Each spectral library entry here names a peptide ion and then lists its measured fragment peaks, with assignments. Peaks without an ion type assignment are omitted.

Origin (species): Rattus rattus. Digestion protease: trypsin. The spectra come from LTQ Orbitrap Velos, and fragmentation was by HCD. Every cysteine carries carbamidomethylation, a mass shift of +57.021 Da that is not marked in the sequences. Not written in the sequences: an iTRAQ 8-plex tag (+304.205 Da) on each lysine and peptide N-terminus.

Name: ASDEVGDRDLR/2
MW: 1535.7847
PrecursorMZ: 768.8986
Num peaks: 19
112.087 7 imm(R-NH3)
157.108 4 y1-H2O
158.093 9 y1-NH3
175.119 41 y1
271.176 11 y2-NH3
288.203 100 y2
305.209 5 tag ion
332.108 4 int. SDE
348.252 4 a1
376.247 22 b1
386.202 6 y3-NH3
403.230 19 y3
463.280 5 b2
542.303 8 y4-NH3
559.329 8 y4
578.306 21 b3
679.355 4 a4
707.346 11 b4
978.459 3 b7
Estimated confidence: near certain

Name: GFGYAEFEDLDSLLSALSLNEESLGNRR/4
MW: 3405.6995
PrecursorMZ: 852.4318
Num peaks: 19
136.076 38 imm(Y)
175.120 21 y1
362.231 22 b1
392.146 23 int. FED
509.300 19 b2
566.322 45 b3
701.389 22 a4
729.384 63 b4
773.404 57 y14^2
800.419 50 b5
814.436 11 y7-NH3
829.943 60 y15^2
886.479 18 y16^2
929.464 100 b6
930.008 29 y17^2
987.517 50 y18^2
1044.041 12 y19^2
1101.573 27 y20^2
1257.605 13 y11-NH3
Estimated confidence: near certain

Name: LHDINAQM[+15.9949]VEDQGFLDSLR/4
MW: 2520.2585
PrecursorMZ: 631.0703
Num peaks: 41
101.071 6 imm(Q)
102.055 7 imm(E)
110.071 4 imm(H)
175.119 15 y1
201.124 5 int. SL
219.116 6 int. M[+15.9949]V-CO
229.118 8 int. DI
244.093 8 int. DQ
247.111 4 int. M[+15.9949]V
278.180 5 b2^2
335.693 22 b3^2
375.235 37 y3
392.236 9 b4^2
418.293 19 b1
449.256 42 b5^2
459.245 5 y8-H2O^2
484.775 49 b6^2
490.262 41 y4
539.798 4 b7-H2O^2
540.292 12 b7-NH3^2
548.804 100 b7^2
555.352 8 b2
603.346 51 y5
613.318 7 b8-H2O^2
613.810 15 b8-NH3^2
622.322 78 b8^2
670.379 11 b3
671.856 10 b9^2
736.377 7 b10^2
750.415 23 y6
783.463 10 b4
793.892 6 b11^2
807.435 63 y7
886.432 8 b13^2
897.507 8 b5
918.469 15 y8-NH3
935.495 15 y8
968.543 11 b6
1050.522 21 y9
1096.601 6 b7
1179.565 7 y10
Estimated confidence: near certain

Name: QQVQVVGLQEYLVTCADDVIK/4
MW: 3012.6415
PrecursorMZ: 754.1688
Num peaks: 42
101.071 14 imm(Q)
133.043 8 imm(C(cam))
136.076 17 imm(Y)
143.117 6 int. GL-CO
171.113 7 int. GL
204.080 5 int. CA-CO
228.134 9 int. QV
232.076 6 int. CA
242.149 7 int. LQ
249.160 5 int. YL-CO
258.108 23 int. QE
262.086 15 int. TC
277.155 7 int. YL
282.703 7 y2^2
293.113 7 int. EY
299.171 7 int. GLQ
302.099 4 int. ADD
305.210 8 tag ion
333.123 5 int. TCA
347.102 9 int. CAD
398.239 5 int. VGLQ
406.196 5 int. EYL
421.171 10 int. QEY
428.214 8 int. GLQE
433.268 35 b1
448.149 6 int. TCAD
451.315 100 y1
462.128 10 int. CADD
561.326 55 b2
564.398 84 y2
632.400 5 a3
660.396 39 b3
663.467 13 y3
778.497 10 y4
788.453 67 b4
887.522 50 b5
893.522 8 y5
964.557 7 y6
986.591 35 b6
1043.612 34 b7
1156.696 13 b8
1225.635 8 y8
Estimated confidence: near certain